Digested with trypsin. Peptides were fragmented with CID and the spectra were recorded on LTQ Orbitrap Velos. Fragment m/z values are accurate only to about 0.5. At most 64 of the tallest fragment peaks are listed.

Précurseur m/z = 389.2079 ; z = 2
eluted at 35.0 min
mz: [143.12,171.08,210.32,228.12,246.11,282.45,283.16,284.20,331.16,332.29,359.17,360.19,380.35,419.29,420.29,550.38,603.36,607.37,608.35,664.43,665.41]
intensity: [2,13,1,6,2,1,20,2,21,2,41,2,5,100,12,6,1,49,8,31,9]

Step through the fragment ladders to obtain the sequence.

For the precursor at m/z 389.2079 in charge state 2+, the neutral mass is 776.401 Da.

y ladder, starting at 19.018 for water plus a proton, read from the C-terminus:
y? 419.29: +400.27 = a stretch that the mass alone does not identify
y? 550.38: +131.09 = M
y? 607.37: +56.99 = G
y? 664.43: +57.06 = G
Last y ion to whole peptide (MH+): 112.98 = L/I

b series, N-terminal end first, starting from the mass of a proton (1.007):
b2 171.08: +170.07 = possibly A + V, or G + L/I
b3 228.12: +57.04 = G
b4 359.17: +131.05 = M
b6 603.36: +244.19 = possibly D + E, or F + P, or L/I + M, or M(+15.99) + P
From the last b ion to the whole peptide (MH+, less water): 156.04 = R

Result: LGGM(244.19 Da)R, incomplete where a mass is shown. L stands for leucine or isoleucine, which have the same mass.

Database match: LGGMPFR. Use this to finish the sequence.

PF weighs 244.121, for the gap of 244.19.
Its calculated mass is 776.400 Da, and the precursor gives 776.401.

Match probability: 99%
Marked peaks: 171.08 is b2, 228.12 is b3, 331.16 is a4, 359.17 is b4, 360.19 is b4 iso1, 380.35 is precursor-H2O++, 419.29 is y3, 420.29 is y3 iso1, 550.38 is y4, 603.36 is b6, 607.37 is y5, 608.35 is y5 iso1, 664.43 is y6, 665.41 is y6 iso1